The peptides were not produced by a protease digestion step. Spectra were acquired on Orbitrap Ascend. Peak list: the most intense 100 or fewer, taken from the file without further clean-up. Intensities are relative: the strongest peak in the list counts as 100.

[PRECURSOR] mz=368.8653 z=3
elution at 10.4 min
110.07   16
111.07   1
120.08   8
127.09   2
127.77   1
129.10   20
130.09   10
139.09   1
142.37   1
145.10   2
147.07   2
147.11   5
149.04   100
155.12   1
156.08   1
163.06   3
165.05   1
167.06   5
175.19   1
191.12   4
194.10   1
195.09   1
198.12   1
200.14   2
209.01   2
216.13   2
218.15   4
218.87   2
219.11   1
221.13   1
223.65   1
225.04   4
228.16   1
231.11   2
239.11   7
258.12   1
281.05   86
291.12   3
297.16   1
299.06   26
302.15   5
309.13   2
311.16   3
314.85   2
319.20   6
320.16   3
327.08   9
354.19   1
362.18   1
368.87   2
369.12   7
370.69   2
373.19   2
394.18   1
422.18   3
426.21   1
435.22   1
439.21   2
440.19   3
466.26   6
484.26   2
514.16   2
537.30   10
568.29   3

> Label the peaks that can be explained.
y1 +K 147.11 | y2 +A 218.15 | y3 +T 319.20 | y4 +F 466.26 | y5 +A 537.30 | b2 +HT 239.11 | b4 +NS 440.19 | b5 +K 568.29 | b6++ +A 320.16 | y1-H2O 129.10 | y1-NH3 130.09 | y2-H2O 200.14 | b4-H2O 422.18 | b6-H2O++ 311.16 | b8-H2O++ 435.22 | precursor+++ 368.87 | immonium H 110.07 | immonium F 120.08 | immonium H 13C 111.07

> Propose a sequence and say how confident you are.
HTNSKAFTAK
Match probability: 99%